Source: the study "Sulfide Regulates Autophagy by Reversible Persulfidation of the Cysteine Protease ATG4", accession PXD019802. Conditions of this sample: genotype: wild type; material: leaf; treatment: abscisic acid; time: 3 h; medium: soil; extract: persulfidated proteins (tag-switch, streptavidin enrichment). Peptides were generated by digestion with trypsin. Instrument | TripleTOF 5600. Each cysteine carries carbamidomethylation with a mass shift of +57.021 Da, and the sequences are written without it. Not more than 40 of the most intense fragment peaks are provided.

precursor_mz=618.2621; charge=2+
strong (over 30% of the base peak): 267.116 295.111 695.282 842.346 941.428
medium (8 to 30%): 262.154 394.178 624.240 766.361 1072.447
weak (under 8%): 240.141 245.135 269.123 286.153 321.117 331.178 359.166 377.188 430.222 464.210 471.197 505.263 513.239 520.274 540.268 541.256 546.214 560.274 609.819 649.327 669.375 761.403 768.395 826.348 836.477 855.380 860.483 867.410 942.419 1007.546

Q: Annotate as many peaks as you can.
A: 262.154 [y2 +SR] | 464.210 [y4 +SD] | 624.240 [y5 +C] | 695.282 [y6 +A] | 842.346 [y7 +F] | 941.428 [y8 +V] | 1072.447 [y9 +M] | 295.111 [b2 +YM] | 394.178 [b3 +V] | 541.256 [b4 +F] | 359.166 [y3-H2O] | 267.116 [a2]

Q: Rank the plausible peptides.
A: YMVFACSDSR
ID confidence: 99%
Lower-ranked matches: nothing close

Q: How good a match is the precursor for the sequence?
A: The computed m/z is 618.2628; the error is therefore -1.2 ppm.

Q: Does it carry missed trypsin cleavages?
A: Zero missed sites.